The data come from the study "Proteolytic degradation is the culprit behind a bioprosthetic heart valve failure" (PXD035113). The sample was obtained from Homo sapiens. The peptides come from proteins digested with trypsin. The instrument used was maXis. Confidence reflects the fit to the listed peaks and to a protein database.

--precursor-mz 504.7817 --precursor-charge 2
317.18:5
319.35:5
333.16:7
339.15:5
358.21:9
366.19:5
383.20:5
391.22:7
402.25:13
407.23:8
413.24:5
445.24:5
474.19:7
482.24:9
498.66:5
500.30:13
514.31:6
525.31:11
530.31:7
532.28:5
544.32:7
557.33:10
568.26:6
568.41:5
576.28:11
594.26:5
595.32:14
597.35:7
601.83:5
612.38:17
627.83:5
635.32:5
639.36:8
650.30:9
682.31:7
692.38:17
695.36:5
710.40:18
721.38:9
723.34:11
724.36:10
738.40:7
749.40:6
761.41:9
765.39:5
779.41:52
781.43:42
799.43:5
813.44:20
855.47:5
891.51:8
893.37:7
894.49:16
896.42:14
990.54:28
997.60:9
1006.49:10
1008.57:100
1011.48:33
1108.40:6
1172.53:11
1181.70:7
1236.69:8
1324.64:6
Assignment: TKSPLFMGK [likely, 75%]
Fragment assignments: {"317.18": "b3+", "445.24": "y8-H2O++", "482.24": "y4+", "595.32": "y5+", "692.38": "y6+", "761.41": "y7-H2O+", "779.41": "y7+"}